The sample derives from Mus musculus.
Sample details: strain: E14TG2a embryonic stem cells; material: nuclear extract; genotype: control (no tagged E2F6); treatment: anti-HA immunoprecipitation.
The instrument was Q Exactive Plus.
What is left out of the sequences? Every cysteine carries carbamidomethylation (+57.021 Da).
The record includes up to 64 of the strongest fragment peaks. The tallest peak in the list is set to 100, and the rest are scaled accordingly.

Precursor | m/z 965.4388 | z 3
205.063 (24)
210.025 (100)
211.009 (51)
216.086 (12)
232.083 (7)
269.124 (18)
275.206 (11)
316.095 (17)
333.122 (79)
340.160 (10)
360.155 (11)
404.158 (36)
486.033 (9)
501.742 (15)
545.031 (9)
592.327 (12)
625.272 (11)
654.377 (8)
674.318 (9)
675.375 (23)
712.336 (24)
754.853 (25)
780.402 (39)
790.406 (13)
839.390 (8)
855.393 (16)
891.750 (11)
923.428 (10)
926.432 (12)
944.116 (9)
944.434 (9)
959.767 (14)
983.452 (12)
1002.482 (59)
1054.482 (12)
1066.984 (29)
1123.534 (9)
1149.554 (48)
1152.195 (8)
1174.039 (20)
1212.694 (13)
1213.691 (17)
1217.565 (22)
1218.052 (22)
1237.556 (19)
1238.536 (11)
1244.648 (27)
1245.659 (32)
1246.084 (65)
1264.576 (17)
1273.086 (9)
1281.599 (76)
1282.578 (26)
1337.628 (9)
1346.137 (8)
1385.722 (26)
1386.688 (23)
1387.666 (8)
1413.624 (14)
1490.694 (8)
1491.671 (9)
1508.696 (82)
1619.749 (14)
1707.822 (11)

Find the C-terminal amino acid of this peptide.
That is lysine (K).

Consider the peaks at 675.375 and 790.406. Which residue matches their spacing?
Spacing 115.031 -> aspartate (D), residue mass 115.027.

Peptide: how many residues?
Its length is 27 residues.

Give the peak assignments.
275.206 [y2 +KK] | 675.375 [y6] | 790.406 [y7 +D] | 1002.482 [y9 +PD] | 501.742 [y9^2+] | 1149.554 [y10 +F] | 1264.576 [y11 +D] | 1508.696 [y13 +PF] | 754.853 [y13^2+] | 1707.822 [y15 +AQ] | 1066.984 [y19^2+] | 1123.534 [y20^2+ +I] | 1174.039 [y21^2+ +T] | 1217.565 [y22^2+ +S] | 1246.084 [y23^2+ +G] | 1281.599 [y24^2+ +A] | 205.063 [b2 +M[Oxidation]G] | 333.122 [b3 +Q] | 404.158 [b4 +A] | 1490.694 [y13-H2O] | 1491.671 [y13-NH3] | 1619.749 [y14-NH3] | 1237.556 [y23-NH3^2+] | 1273.086 [y24-NH3^2+] | 269.124 [b3-CH4SO] | 316.095 [b3-NH3] | 340.160 [b4-CH4SO] | 944.116 [p-CH4SO^3+] | 959.767 [p-NH3^3+] | 360.155 [int. PFD] | 1218.052 [y22^2+ 13C]

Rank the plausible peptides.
{"M[Oxidation]GQAGSTISNSHAQPFDFPDDSQNAKK": "very strong, 99%"}

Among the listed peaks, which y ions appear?
y2, y6, y7, y9, y10, y11, y13, y15, y19, y20, y21, y22, y23 and y24.

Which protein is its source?
Gap junction alpha-1 protein (Gja1, P23242), residues 320 to 346.

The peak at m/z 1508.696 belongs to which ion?
That peak, m/z 1508.696, is y13: the last 13 residues (PFDFPDDSQNAKK), charge 1+.

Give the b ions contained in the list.
b2, b3 and b4.